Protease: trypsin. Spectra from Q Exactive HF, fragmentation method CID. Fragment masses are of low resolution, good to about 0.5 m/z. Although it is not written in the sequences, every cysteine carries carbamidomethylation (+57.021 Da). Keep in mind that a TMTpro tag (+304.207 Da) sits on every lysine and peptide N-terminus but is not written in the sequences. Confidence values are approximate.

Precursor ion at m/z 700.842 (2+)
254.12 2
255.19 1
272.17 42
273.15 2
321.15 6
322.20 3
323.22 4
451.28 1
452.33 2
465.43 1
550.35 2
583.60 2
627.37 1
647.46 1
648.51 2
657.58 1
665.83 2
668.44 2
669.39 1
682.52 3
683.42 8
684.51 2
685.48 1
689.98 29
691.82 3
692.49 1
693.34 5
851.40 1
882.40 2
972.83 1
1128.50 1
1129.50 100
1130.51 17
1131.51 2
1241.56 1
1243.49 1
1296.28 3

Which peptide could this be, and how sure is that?
CLDSAYDPR [good, 85%] or none of these [speculative, 15%]

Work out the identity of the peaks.
m/z 272.17: y2+
m/z 691.82: parent-H2O++
m/z 693.34: b3+
m/z 1129.50: b7+
m/z 1130.51: b7+ M+1

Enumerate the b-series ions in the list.
b3 and b7.

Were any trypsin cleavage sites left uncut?
Missed cleavages: none.

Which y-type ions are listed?
y2.

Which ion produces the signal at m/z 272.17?
The ion at m/z 272.17 is y2+, corresponding to the last 2 residues (PR), charge 1+.